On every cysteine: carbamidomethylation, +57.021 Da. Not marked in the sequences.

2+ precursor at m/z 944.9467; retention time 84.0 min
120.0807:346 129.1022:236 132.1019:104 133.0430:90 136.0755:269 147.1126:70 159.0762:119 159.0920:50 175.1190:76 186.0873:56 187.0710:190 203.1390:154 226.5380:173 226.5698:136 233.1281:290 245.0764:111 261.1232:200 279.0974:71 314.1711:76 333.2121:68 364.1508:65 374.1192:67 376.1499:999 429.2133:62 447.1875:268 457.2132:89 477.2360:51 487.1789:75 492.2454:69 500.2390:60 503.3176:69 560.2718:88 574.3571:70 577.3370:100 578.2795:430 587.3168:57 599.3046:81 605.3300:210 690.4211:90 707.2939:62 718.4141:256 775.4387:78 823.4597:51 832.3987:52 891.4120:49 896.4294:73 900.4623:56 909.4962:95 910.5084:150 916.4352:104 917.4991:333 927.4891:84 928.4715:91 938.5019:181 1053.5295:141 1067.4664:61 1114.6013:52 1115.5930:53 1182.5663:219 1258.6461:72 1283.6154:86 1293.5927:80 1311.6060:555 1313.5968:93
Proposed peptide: KYAEILGYDEEPYDAL
Posterior probability: 0.99
PTMs: none; Calculated monoisotopic mass: 1887.8778 Da; Precursor mass error: +0.5 ppm; Matched intensity: 54%; Bond coverage: 10 of 15; From protein: Metal-dependent carboxypeptidase (Ferpe_0864, H9UBT5); Residues: 132-147; Taxon: Fervidobacterium pennivorans; Cleavage: one end was not made by the enzyme; Stretches of unproven order: K1-E4, P12-D14
Matched peaks: {"376.1499": "int(PYD)", "1311.6060": "b(11)", "578.2795": "y(5)", "136.0755": "imm Y", "447.1875": "int(PYDA)", "718.4141": "b(6)", "1182.5663": "b(10)", "605.3300": "b(5)", "938.5019": "b(8)", "203.1390": "y(2)", "910.5084": "a(8)", "1053.5295": "b(9)", "132.1019": "y(1)", "577.3370": "a(5)", "690.4211": "a(6)", "560.2718": "y(5)-H2O", "1283.6154": "a(11)", "1293.5927": "b(11)-H2O", "775.4387": "b(7)", "314.1711": "int(AEI)", "492.2454": "b(4)", "374.1192": "int(DEE)", "364.1508": "int(YAE)", "587.3168": "b(5)-H2O", "477.2360": "int(YAEI)"}

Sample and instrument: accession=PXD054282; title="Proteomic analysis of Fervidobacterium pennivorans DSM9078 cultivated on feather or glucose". Sampled organism(s): Fervidobacterium pennivorans DSM 9078. Recorded for this sample: strain: DSM 9078; genome: CP003260. Digestion: trypsin. The instrument was Orbitrap Exploris 480.